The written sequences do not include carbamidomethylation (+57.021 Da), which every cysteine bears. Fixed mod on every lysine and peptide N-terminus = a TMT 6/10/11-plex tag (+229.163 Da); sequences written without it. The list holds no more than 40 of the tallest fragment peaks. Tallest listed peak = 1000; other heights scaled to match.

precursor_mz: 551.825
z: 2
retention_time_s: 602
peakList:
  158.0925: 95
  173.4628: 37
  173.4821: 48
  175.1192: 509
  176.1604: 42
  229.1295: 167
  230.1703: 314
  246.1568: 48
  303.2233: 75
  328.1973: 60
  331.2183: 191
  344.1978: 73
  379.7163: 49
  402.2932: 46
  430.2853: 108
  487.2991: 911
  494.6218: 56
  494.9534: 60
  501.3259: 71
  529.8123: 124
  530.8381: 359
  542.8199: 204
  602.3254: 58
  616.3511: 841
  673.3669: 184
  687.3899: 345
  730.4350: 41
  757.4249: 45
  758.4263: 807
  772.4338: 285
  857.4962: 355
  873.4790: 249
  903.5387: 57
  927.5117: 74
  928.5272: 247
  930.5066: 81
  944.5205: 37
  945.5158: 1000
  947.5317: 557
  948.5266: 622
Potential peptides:
  TVADAAVAR: near certain, 99%
Chemical formula: C44[13C]4H84N13[15N]O15 | Calculated monoisotopic mass: 1101.6345 Da | Backbone bonds with an ion: 8 of 8 | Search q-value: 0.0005 | Organism: Chlamydomonas reinhardtii | Stretches of unproven order: none
Identified fragments:
ion	m/z
y1-NH3	158.0925
y1	175.1192
y2-NH3	229.1295
whole tag	230.1703
y2	246.1568
a1	303.2233
y3-NH3	328.1973
b1	331.2183
a2	402.2932
b2	430.2853
y5	487.2991
b3	501.3259
p-H2O++	542.8199
y6	602.3254
b4	616.3511
y7	673.3669
b5	687.3899
a6	730.4350
b6	758.4263
y8	772.4338
b7	857.4962
b8	928.5272

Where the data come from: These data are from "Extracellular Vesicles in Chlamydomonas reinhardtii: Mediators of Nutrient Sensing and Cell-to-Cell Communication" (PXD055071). The sample is from Chlamydomonas reinhardtii. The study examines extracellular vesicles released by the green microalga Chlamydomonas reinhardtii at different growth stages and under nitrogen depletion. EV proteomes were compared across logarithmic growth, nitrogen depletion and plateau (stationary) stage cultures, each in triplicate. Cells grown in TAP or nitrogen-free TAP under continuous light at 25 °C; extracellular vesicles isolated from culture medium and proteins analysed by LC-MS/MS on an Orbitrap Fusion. The sample: material: extracellular vesicles from culture medium. The sample was digested using trypsin. For these measurements the instrument was Orbitrap Fusion and fragmentation was done by HCD.